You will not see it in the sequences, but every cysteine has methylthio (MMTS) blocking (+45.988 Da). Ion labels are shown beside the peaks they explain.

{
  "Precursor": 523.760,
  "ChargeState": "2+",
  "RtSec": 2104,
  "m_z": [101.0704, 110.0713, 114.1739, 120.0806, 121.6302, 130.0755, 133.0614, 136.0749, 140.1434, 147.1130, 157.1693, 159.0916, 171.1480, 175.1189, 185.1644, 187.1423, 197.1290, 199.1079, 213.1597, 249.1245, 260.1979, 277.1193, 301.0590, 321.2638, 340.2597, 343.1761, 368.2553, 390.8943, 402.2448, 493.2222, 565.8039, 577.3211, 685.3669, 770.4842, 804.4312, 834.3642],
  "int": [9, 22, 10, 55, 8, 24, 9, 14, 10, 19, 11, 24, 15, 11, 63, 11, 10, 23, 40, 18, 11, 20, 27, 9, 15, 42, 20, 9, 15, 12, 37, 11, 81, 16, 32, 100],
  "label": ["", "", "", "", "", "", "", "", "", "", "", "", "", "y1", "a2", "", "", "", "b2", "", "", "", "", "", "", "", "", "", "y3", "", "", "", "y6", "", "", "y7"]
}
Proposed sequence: LVCPADNLR (95%)
Mods: only the fixed ones
Formula: C43H75N13O13S2
Explained intensity: 36%
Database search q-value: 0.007
Protein match: von Willebrand factor (VWF, P04275)

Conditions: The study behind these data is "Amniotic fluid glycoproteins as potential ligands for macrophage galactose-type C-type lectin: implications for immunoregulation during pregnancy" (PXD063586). The sample material stems from Homo sapiens. Lectin (MGL, WFL, VVL) pull-down from amniotic fluid; TCEP reduction, MMTS alkylation, trypsin digestion; Evosep One with PepSep C18 column (44 or 88 min gradient); Orbitrap Exploris 480, positive mode, DDA top 40, HCD. Protease for the digest: trypsin. Acquisition was done on Orbitrap Exploris 480.